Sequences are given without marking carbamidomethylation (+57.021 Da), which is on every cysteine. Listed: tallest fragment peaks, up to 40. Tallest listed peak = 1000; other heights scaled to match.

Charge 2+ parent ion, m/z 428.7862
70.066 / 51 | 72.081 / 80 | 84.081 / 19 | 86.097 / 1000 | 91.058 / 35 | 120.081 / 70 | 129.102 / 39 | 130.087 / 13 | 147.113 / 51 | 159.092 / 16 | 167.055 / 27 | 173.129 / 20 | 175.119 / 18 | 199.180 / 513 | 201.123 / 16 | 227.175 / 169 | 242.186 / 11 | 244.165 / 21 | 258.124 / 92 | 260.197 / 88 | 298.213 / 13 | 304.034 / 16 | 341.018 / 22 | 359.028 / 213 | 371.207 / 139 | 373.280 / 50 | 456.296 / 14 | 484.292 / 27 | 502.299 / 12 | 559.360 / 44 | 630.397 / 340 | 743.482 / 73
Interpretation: LLAWILK
How sure: almost certain, 99%
Chemical formula: C44H73N9O8; Calculated monoisotopic mass: 855.5582 Da; Matched intensity: 82%; Bonds covered: 6 of 6; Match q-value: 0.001; Observed mass: 855.558 Da; Stretches of unproven order: none
Peaks accounted for:
  147.113 y1
  260.197 y2
  373.280 y3
  559.360 y4
  630.397 y5
  743.482 y6
  227.175 b2
  298.213 b3
  484.292 b4
  129.102 y1-H2O
  130.087 y1-NH3
  242.186 y2-H2O
  199.180 a2
  456.296 a4
  258.124 int. AW
  371.207 int. LAW
  84.081 immonium K-NH3
  86.097 immonium L/I
  159.092 immonium W

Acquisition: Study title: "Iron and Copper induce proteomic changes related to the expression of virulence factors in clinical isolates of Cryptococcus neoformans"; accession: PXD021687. In terms of species, the sample is from Cryptococcus neoformans VNI. Sample details: strain: clinical isolate 2807 (VNI); material: cytoplasmic protein extract of yeast cells; medium: minimal medium. Proteolysis was carried out with trypsin. Spectra were acquired on Q Exactive HF.